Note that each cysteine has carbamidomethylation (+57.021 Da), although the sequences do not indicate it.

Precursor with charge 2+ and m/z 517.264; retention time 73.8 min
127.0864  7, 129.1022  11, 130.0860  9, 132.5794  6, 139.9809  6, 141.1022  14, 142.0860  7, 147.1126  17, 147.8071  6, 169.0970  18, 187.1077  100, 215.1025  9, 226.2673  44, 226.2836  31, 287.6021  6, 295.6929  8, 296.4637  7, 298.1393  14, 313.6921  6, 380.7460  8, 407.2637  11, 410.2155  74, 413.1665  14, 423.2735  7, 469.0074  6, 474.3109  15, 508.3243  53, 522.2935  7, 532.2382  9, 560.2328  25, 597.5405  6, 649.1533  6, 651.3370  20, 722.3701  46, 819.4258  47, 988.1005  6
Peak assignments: {"129.1022": "y1-H2O", "130.0860": "y1-NH3", "141.1022": "internal PA-CO", "147.1126": "y1", "169.0970": "internal PA", "187.1077": "a2", "215.1025": "b2", "298.1393": "internal PAE", "407.2637": "y3", "410.2155": "y7^2+", "413.1665": "internal PAED", "522.2935": "y4", "560.2328": "internal PAEDF", "651.3370": "y5", "722.3701": "y6", "819.4258": "y7"}
Best candidate: DVPAEDFIK (prob. 99%)
Mods: none
Chemical formula: C47H72N10O16
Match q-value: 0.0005
From protein: Small ribosomal subunit protein eS19 (CHLRE_02g106600v5, A8I403)
Protein positions: 11-19
Organism: Chlamydomonas reinhardtii
Precursor neutral mass: 1032.513 Da
Residues the ladder does not order: D1-V2, F7-I8

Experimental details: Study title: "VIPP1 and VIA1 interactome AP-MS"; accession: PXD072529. Organisms in this study: Synechocystis sp. PCC 6803 and Chlamydomonas reinhardtii. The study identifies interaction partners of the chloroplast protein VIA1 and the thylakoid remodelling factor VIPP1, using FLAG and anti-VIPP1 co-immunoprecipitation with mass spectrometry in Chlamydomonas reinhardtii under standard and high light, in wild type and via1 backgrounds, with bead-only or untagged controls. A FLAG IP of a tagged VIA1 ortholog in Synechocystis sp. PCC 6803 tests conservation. Recorded for this sample: extract: co-immunoprecipitation eluate, in-gel trypsin digest. Peptides were generated by digestion with trypsin. The technique used to fragment the peptides was HCD.